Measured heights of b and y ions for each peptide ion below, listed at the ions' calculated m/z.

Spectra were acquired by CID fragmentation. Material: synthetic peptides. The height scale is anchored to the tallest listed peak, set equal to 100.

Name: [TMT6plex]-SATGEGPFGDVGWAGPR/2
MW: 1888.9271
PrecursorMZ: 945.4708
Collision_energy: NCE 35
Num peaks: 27
317.202 5 b1
531.262 1 y10(2+)
546.308 2 b4
586.310 1 y5
701.331 3 y14(2+)
732.373 2 b6
742.399 100 y7
787.373 1 y16(2+)
829.425 4 b7
857.426 5 y8
914.448 42 y9
976.494 6 b8
1033.515 4 b9
1061.516 3 y10
1148.542 70 b10
1158.569 13 y11
1215.591 42 y12
1247.611 7 b11
1304.632 6 b12
1344.633 4 y13
1401.655 12 y14
1490.711 5 b13
1502.702 9 y15
1561.748 7 b14
1573.739 6 y16
1618.770 3 b15
1715.823 3 b16

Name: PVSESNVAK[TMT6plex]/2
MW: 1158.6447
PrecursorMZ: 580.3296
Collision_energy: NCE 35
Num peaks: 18
197.128 5 b2
284.160 4 b3
330.716 1 y4(2+)
376.276 29 y1
413.203 8 b4
438.753 2 y6(2+)
447.313 100 y2
482.269 11 y7(2+)
500.235 9 b5
531.803 7 y8(2+)
546.381 16 y3
614.278 6 b6
660.424 16 y4
713.346 27 b7
747.456 17 y5
784.384 4 b8
876.499 6 y6
963.531 29 y7

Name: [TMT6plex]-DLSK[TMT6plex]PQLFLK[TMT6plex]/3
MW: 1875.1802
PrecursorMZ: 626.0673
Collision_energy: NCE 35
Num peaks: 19
345.197 22 b1
376.276 27 y1
451.789 100 b4(2+)
458.281 8 b2
487.815 6 y6(2+)
489.360 29 y2
500.316 4 b5(2+)
545.313 10 b3
564.345 49 b6(2+)
636.428 39 y3
666.444 10 y7(2+)
694.421 33 b8(2+)
709.960 14 y8(2+)
749.512 22 y4
750.963 24 b9(2+)
766.502 29 y9(2+)
877.571 8 y5
902.571 12 b4
974.624 47 y6

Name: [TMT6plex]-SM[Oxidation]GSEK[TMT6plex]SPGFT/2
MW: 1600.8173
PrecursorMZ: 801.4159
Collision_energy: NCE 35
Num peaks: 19
317.202 8 b1
421.208 15 y4
464.238 4 b2
508.240 4 y5
521.259 2 b3
547.799 17 b6(2+)
591.315 56 b7(2+)
608.291 9 b4
639.842 2 b8(2+)
668.353 24 b9(2+)
737.334 21 b5
741.887 100 b10(2+)
865.498 34 y6
994.541 6 y7
1081.573 5 y8
1094.592 7 b6
1138.594 13 y9
1181.624 16 b7
1285.630 5 y10

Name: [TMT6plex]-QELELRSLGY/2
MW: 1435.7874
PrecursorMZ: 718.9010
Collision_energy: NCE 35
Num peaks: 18
239.103 3 y2
358.229 21 b1
439.219 1 y4
487.271 46 b2
499.795 46 b6(2+)
543.311 20 b7(2+)
595.320 11 y5
600.355 59 b3
628.364 43 b9(2+)
708.404 100 y6
729.398 96 b4
837.446 14 y7
842.482 21 b5
950.531 35 y8
998.583 2 b6
1079.573 26 y9
1085.615 1 b7
1198.699 1 b8

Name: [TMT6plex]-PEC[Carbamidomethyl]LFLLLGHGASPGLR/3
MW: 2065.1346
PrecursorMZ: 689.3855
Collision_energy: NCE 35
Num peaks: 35
300.677 2 y6(2+)
329.188 1 y7(2+)
345.224 2 y3
397.717 12 y8(2+)
426.228 7 y9(2+)
442.277 6 y4
456.266 3 b2
482.770 11 y10(2+)
529.309 9 y5
539.312 4 y11(2+)
595.854 6 y12(2+)
600.346 14 y6
616.296 7 b3
657.368 53 y7
669.388 11 y13(2+)
705.394 7 b10(2+)
725.930 3 y14(2+)
729.380 12 b4
733.905 9 b11(2+)
769.424 14 b12(2+)
794.427 15 y8
805.945 3 y15(2+)
812.940 4 b13(2+)
851.448 35 y9
861.466 2 b14(2+)
870.467 20 y16(2+)
876.449 19 b5
889.977 2 b15(2+)
946.519 100 b16(2+)
964.532 12 y10
989.533 21 b6
1077.616 4 y11
1102.617 11 b7
1215.701 7 b8
1272.722 11 b9

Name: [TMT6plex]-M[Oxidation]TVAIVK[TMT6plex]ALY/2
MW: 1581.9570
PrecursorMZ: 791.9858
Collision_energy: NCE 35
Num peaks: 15
377.206 7 b1
478.253 5 b2
577.322 31 b3
609.388 29 b7(2+)
644.907 57 b8(2+)
648.359 11 b4
701.449 100 b9(2+)
723.460 23 y4
761.443 34 b5
822.529 20 y5
860.511 10 b6
935.613 15 y6
1006.650 33 y7
1105.718 17 y8
1206.766 21 y9

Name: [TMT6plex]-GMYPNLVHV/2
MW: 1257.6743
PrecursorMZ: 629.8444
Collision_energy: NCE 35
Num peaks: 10
255.145 30 y2
354.214 4 y3
418.232 1 b2
467.298 1 y4
571.305 95 b8(2+)
581.295 10 b3
678.348 3 b4
792.391 11 b5
905.475 23 b6
1004.544 100 b7

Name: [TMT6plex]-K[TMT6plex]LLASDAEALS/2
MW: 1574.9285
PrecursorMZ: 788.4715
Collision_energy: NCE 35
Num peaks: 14
486.336 2 b5(2+)
543.850 37 b6(2+)
579.368 8 b7(2+)
587.428 2 b1
643.890 39 b8(2+)
679.408 100 b9(2+)
700.512 1 b2
735.950 57 b10(2+)
813.596 2 b3
884.633 2 b4
1086.692 2 b6
1157.729 2 b7
1286.772 2 b8
1357.809 2 b9

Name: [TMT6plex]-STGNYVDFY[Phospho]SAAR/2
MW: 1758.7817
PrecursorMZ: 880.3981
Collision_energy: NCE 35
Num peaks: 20
317.202 5 b1
404.225 4 y4
418.250 4 b2
475.271 4 b3
589.314 11 b4
647.255 5 y5
752.378 18 b5
794.323 95 y6
851.446 31 b6
909.350 21 y7
966.473 100 b7
1008.419 13 y8
1113.541 8 b8
1171.482 9 y9
1285.525 5 y10
1342.546 8 y11
1356.571 5 b9
1443.603 9 b10
1514.640 4 b11
1585.677 10 b12

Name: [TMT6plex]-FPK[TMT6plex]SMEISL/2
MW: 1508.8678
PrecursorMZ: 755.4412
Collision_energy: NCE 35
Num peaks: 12
377.239 15 b1
459.794 4 b4(2+)
518.799 3 y7(2+)
525.315 9 b5(2+)
589.836 100 b6(2+)
646.378 41 b7(2+)
689.894 36 b8(2+)
1036.591 1 y7
1049.622 1 b5
1133.644 36 y8
1178.664 2 b6
1291.748 1 b7

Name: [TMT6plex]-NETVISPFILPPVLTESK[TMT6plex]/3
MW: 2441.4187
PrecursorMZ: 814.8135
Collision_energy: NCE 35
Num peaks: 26
344.213 1 b1
376.276 12 y1
463.308 14 y2
473.256 2 b2
501.805 2 y7(2+)
550.332 100 y8(2+)
574.303 3 b3
592.350 8 y3
606.874 7 y9(2+)
663.416 4 y10(2+)
673.372 16 b4
693.398 15 y4
736.950 2 y11(2+)
785.476 11 y12(2+)
786.456 40 b5
806.482 7 y5
828.992 1 y13(2+)
873.488 19 b6
885.534 1 y14(2+)
1002.603 8 y7
1099.656 100 y8
1117.609 12 b8
1212.740 6 y9
1230.693 9 b9
1343.777 50 b10
1472.893 4 y11

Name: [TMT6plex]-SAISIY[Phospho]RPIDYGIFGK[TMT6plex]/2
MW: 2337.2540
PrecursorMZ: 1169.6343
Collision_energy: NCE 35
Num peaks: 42
376.276 13 y1
388.239 1 b2
433.297 5 y2
501.323 5 b3
571.326 2 y8(2+)
580.366 12 y3
588.355 4 b4
599.315 1 b8(2+)
655.857 2 b9(2+)
693.450 2 y4
701.440 2 b5
713.371 1 b10(2+)
750.471 6 y5
794.902 2 b11(2+)
819.418 1 y11(2+)
823.413 2 b12(2+)
875.960 3 y12(2+)
879.955 2 b13(2+)
913.534 100 y6
919.476 3 y13(2+)
944.469 4 b6
953.489 2 b14(2+)
976.018 5 y14(2+)
982.000 1 b15(2+)
1011.537 4 y15(2+)
1028.561 20 y7
1100.570 11 b7
1141.646 18 y8
1197.623 2 b8
1238.698 12 y9
1310.707 10 b9
1394.799 9 y10
1425.734 62 b10
1588.797 3 b11
1637.829 2 y11
1645.819 6 b12
1750.913 3 y12
1758.903 3 b13
1837.945 6 y13
1905.971 4 b14
1951.029 1 y14
1962.993 2 b15